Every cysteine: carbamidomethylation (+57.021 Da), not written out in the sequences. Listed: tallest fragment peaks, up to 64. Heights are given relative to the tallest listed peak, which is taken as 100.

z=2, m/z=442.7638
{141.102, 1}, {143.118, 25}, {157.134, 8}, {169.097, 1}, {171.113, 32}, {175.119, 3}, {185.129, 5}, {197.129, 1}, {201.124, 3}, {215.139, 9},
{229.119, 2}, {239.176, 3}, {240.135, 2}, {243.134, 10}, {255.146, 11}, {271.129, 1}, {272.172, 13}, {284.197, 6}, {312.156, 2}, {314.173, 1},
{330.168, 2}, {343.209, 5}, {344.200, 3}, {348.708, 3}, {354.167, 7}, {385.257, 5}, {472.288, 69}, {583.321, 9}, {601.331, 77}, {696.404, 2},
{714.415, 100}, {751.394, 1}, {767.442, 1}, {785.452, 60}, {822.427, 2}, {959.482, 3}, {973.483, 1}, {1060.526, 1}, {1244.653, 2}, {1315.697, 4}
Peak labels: 143.118 a2 | 157.134 internal AL-CO | 171.113 b2 | 175.119 y1 | 185.129 internal AL | 201.124 internal SI | 215.139 internal LE-CO | 243.134 internal LE | 255.146 y2-NH3 | 272.172 y2 | 284.197 b3 | 312.156 internal LES-H2O | 314.173 internal ALE | 330.168 internal LES | 348.708 y6-H2O++ | 385.257 y3 | 472.288 y4 | 583.321 y5-H2O | 601.331 y5 | 696.404 y6-H2O | 714.415 y6 | 767.442 y7-H2O | 785.452 y7
Leading candidate: VALESIPR (confidence 99%)
Elemental formula: C39H69N11O12
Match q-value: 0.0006
Neutral mass: 883.513 Da

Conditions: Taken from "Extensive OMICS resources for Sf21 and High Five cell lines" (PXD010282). Organisms in this study: Spodoptera frugiperda and Trichoplusia ni. Sample conditions: strain: High Five; material: cells; extract: tryptic peptides, high pH reversed-phase prefractionated; method: MaxQuant Andromeda peak list, HCD FTMS. Proteins were digested with trypsin. Multiply charged fragments may be listed at their singly charged m/z, since the data were charge-deconvoluted.